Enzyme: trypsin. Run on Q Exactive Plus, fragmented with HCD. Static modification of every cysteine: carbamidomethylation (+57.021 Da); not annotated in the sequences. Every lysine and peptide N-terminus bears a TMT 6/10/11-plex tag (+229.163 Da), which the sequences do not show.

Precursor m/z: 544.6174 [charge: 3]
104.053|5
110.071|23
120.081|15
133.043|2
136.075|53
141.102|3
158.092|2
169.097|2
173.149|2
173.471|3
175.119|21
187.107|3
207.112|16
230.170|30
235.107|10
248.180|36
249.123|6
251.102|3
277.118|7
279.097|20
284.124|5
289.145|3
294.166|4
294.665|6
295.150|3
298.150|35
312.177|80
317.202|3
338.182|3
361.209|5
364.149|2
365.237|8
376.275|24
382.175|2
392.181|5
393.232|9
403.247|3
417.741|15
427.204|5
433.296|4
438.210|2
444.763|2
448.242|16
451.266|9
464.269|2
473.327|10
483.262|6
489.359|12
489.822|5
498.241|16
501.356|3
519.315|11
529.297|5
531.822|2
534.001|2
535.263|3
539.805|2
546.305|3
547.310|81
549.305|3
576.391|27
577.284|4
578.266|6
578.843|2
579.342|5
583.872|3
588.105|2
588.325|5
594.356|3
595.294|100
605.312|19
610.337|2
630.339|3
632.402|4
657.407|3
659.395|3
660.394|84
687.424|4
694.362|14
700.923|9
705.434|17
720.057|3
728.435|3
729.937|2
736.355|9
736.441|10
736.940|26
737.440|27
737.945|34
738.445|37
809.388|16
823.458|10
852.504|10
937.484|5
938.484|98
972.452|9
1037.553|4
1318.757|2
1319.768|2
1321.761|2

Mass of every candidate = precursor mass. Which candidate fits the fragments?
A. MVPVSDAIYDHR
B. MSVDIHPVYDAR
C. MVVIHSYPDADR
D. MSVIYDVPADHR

Option D. In terms of matched b and y ions, the counts are 4 for A, 4 for B, 2 for C and 16 for D.

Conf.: 0.99
Marked peaks: 175.119 -> y(1); 312.177 -> y(2); 427.204 -> y(3); 498.241 -> y(4); 595.294 -> y(5); 298.150 -> y(5)++; 694.362 -> y(6); 809.388 -> y(7); 972.452 -> y(8); 361.209 -> b(1); 448.242 -> b(2); 547.310 -> b(3); 660.394 -> b(4); 823.458 -> b(5); 938.484 -> b(6); 1037.553 -> b(7); 158.092 -> y(1)-NH3; 294.166 -> y(2)-H2O; 295.150 -> y(2)-NH3; 577.284 -> y(5)-H2O; 578.266 -> y(5)-NH3; 289.145 -> y(5)-H2O++; 529.297 -> b(3)-H2O; 519.315 -> a(3); 632.402 -> a(4); 141.102 -> internal-PA-CO; 169.097 -> internal-PA; 187.107 -> internal-SV; 251.102 -> internal-YD-CO; 279.097 -> internal-YD; 284.124 -> internal-PAD; 392.181 -> internal-IYD; 104.053 -> imm. M; 110.071 -> imm. H; 136.075 -> imm. Y; 230.170 -> tag ion